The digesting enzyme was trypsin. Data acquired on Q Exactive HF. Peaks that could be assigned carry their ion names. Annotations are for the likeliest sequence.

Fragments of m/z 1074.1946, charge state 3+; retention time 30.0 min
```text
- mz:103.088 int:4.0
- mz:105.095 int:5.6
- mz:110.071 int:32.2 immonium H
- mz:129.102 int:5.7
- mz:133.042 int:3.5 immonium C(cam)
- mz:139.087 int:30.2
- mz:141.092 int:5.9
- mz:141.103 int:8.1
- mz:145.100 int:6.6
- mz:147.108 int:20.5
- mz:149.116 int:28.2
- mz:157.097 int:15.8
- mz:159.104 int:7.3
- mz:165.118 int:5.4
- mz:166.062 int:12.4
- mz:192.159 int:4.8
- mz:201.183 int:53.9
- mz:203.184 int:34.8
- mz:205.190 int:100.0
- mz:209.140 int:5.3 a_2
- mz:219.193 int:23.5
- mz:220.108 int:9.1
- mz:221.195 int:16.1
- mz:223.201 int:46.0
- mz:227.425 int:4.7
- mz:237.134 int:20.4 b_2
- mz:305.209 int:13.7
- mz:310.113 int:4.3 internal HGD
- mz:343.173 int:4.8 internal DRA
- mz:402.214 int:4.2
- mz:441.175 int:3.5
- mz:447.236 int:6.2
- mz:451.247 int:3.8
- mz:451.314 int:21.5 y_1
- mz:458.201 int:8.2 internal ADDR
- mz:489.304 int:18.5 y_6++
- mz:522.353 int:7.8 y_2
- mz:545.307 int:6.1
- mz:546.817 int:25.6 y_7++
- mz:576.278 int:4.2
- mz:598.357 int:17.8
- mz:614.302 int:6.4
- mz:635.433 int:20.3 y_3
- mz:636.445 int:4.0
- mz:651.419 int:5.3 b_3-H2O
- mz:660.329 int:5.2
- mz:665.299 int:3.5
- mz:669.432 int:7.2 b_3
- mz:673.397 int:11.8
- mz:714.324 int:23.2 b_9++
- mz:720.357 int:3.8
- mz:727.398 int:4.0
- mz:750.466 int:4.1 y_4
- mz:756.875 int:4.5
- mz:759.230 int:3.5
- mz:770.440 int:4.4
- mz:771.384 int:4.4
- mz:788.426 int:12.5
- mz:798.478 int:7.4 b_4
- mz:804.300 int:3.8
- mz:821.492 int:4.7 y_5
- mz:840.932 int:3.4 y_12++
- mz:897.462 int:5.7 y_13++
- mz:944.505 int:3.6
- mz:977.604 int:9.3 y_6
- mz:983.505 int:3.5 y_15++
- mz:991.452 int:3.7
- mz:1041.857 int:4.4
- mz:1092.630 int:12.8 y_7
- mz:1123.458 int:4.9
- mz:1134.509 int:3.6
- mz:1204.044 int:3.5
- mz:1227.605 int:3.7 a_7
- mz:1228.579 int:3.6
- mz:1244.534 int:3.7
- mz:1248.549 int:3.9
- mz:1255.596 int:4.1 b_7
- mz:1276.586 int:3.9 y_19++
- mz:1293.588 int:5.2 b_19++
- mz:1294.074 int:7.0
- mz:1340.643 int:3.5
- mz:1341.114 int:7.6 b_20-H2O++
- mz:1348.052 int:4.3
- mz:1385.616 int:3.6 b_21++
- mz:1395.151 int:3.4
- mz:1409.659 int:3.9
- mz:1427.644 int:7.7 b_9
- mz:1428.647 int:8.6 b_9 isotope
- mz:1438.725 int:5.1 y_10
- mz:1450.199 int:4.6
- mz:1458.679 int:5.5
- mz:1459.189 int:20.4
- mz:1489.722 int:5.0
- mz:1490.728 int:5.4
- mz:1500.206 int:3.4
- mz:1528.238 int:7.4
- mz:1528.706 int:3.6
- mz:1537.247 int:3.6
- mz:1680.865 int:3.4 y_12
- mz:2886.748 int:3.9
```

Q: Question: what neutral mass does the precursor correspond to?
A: 3219.562 Da; that is (m/z − 1.00728) times 3.

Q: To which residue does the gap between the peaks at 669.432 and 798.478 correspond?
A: Here the gap is 129.046, a match for glutamate (E) with its residue mass of 129.043.

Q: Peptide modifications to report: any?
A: Affirmative: an iTRAQ 8-plex tag on K3, carbamidomethylation on C5, carbamidomethylation on C6, carbamidomethylation on C13 and an iTRAQ 8-plex tag on K22.

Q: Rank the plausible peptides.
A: VHK(itraq8)EC(cam)C(cam)HGDLLEC(cam)ADDRADLAK(itraq8) [almost certain, 99%]